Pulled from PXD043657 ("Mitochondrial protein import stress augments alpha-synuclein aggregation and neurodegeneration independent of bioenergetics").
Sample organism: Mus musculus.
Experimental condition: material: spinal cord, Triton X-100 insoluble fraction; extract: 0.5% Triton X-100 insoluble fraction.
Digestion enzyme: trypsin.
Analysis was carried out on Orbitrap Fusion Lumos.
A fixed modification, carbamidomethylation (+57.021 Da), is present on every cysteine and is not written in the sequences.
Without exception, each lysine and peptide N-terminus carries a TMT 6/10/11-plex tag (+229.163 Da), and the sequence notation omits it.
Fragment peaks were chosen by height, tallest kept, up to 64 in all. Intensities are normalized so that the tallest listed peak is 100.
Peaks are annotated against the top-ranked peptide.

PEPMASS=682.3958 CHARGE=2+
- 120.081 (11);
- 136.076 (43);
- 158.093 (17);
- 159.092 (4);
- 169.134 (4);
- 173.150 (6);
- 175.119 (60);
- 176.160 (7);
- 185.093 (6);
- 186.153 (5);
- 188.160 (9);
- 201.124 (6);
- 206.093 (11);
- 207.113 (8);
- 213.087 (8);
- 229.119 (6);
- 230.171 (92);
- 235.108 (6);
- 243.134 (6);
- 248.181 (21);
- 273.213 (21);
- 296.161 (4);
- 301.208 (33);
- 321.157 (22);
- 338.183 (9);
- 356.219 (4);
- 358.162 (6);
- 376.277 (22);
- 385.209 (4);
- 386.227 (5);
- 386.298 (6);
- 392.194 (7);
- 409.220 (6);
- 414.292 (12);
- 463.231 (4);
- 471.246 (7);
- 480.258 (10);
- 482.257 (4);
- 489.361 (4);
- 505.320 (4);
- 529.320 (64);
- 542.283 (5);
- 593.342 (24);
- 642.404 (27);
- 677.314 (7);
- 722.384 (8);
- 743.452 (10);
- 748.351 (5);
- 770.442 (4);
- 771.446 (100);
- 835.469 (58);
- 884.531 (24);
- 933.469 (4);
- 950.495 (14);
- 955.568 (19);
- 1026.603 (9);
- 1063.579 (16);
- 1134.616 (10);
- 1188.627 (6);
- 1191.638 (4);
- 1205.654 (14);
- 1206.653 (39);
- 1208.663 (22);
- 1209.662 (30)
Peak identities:
* 175.12 = y1 +R
* 338.18 = y2 +Y
* 409.22 = y3 +A
* 480.26 = y4 +A
* 593.34 = y5 +I
* 722.38 = y6 +E
* 835.47 = y7 +I
* 950.50 = y8 +D
* 1063.58 = y9 +L
* 301.21 = b1 +A
* 414.29 = b2 +L
* 529.32 = b3 +D
* 642.40 = b4 +I
* 771.45 = b5 +E
* 884.53 = b6 +I
* 955.57 = b7 +A
* 1026.60 = b8 +A
* 158.09 = y1-NH3
* 321.16 = y2-NH3
* 392.19 = y3-NH3
* 463.23 = y4-NH3
* 933.47 = y8-NH3
* 273.21 = a1
* 386.30 = a2
* 743.45 = a5
* 201.12 = internal LD-CO
* 207.11 = internal AY-CO
* 229.12 = internal LD
* 235.11 = internal AY
* 243.13 = internal IE
* 356.22 = internal IEI
* 358.16 = internal DIE
* 385.21 = internal EIAA
* 471.25 = internal LDIE
* 136.08 = Y immonium
* 230.17 = whole tag
Rank 1: ALDIEIAAYR 99%
Modified residues: only the fixed ones; Matched intensity: 74%; Cleavages seen: 9 of 9; Precursor neutral mass: 1362.777 Da; Specificity: one end was not made by the enzyme